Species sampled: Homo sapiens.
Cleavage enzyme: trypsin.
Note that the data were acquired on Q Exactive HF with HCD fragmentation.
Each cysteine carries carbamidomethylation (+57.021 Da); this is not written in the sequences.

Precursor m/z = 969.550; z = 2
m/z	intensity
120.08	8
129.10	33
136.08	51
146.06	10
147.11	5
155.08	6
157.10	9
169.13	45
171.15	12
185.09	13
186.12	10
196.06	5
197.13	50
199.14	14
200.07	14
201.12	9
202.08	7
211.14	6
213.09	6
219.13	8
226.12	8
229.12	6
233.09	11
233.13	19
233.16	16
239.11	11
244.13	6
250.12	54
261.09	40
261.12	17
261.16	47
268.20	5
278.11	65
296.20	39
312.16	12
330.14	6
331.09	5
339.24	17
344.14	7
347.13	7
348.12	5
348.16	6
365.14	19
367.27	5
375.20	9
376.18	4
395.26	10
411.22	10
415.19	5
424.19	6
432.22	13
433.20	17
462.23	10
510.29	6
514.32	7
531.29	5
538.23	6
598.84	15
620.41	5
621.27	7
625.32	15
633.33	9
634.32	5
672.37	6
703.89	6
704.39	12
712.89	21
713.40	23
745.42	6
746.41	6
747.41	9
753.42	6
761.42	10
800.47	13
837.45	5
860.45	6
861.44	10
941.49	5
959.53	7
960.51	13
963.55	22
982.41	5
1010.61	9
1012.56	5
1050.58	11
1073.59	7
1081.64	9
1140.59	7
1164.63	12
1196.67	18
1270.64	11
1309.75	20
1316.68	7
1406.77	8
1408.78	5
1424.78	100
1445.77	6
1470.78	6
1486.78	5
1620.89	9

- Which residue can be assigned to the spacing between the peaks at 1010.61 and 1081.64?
  Delta = 71.03; match: alanine (A) (residue mass 71.04).

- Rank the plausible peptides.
  LFNSPLKPLADLDPVVVT
Confidence: 99%

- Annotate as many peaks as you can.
  219.13: y2, 514.32: y5, 261.16: b2, 375.20: b3, 462.23: b4, 672.37: b6, 800.47: b7, 1010.61: b9, 1081.64: b10, 1196.67: b11, 598.84: b11++, 1309.75: b12, 1424.78: b13, 712.89: b13++, 761.42: b14++, 1620.89: b15, 201.12: y2-H2O, 1406.77: b13-H2O, 703.89: b13-H2O++, 233.16: a2, 296.20: PVV internal, 312.16: DPV internal, 339.24: PLK internal, 344.14: DLD internal, 395.26: PVVV internal, 411.22: DPVV internal, 510.29: PLADL internal, 620.41: PLKPLA internal, 625.32: PLADLD internal, 120.08: Imm-F, 713.40: b13++ 13C